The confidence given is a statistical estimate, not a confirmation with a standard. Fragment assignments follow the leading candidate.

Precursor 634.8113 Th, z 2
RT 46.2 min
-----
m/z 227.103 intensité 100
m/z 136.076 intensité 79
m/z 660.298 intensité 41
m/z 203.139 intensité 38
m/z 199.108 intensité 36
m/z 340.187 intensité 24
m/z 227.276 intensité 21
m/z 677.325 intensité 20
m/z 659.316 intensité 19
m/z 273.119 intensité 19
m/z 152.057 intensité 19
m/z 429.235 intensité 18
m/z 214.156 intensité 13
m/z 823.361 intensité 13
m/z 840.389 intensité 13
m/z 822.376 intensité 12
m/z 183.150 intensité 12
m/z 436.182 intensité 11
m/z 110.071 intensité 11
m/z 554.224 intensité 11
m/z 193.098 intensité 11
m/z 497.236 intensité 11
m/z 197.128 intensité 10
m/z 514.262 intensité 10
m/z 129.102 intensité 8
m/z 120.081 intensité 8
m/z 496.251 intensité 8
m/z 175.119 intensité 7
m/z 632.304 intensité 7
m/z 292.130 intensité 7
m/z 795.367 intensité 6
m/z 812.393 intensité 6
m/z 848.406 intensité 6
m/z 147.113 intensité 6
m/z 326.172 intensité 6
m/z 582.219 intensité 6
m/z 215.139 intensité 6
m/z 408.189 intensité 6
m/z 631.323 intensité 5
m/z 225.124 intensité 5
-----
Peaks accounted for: int(PE) at 227.103, Imm-Y at 136.076, b6-17 at 660.298, y2 at 203.139, int(PE-28) at 199.108, int(PEL) at 340.187, b6 at 677.325, b6-18 at 659.316, int(TGN) at 273.119, y4 at 429.235, a2 at 214.156, b7-17 at 823.361, b7 at 840.389, b7-18 at 822.376, int(TGNY) at 436.182, b5-17 at 497.236, int(IT-18) at 197.128, b5 at 514.262, b5-18 at 496.251, a7 at 812.393, b3-17 at 326.172, int(IT) at 215.139, b2-17 at 225.124
Interpretation: QITGNYYPELA 90%
Modifications: none | Formula: C58H85N13O19 | Calculated mass: 1267.6085 Da | Precursor error: -0.3 ppm | Cleavages seen: 4 of 10 | Cleavage: one end was not made by the enzyme | Residues whose order the peaks leave open: Q1-N5, P8-E9, L10-A11

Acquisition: Enzymatic digestion was performed using trypsin. Fragmentation used: HCD.